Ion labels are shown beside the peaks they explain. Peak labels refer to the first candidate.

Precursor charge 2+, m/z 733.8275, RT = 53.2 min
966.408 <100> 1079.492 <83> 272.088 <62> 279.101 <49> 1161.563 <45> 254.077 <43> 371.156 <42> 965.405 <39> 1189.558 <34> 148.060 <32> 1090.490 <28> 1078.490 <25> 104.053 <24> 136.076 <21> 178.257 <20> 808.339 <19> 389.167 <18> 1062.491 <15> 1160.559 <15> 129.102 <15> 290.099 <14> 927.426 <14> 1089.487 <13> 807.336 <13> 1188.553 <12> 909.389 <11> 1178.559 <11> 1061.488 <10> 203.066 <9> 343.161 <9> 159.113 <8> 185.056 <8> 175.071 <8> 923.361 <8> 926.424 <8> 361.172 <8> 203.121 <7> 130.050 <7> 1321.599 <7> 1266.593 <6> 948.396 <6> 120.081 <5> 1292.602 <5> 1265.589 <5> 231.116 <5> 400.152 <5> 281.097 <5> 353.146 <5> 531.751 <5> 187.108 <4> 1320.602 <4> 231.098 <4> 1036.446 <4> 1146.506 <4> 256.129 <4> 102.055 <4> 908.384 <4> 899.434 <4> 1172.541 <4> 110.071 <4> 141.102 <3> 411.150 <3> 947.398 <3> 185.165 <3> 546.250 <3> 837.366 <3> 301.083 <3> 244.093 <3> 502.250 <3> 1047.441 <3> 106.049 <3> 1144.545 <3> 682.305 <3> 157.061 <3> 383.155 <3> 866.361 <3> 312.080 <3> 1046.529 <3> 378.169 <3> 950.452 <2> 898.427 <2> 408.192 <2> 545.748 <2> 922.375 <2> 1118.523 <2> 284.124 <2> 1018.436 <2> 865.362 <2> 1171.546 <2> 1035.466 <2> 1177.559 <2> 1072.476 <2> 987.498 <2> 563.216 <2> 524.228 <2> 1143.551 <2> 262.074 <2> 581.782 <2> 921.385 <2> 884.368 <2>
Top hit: none found

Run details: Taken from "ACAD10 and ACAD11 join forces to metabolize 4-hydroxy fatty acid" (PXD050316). The sample is from Homo sapiens. Conditions of this sample: material: cell lysate affinity pull-down; extract: anti-HA pull-down. The digest was prepared with Glu-C. Instrument: Orbitrap Fusion Lumos; fragmentation: HCD.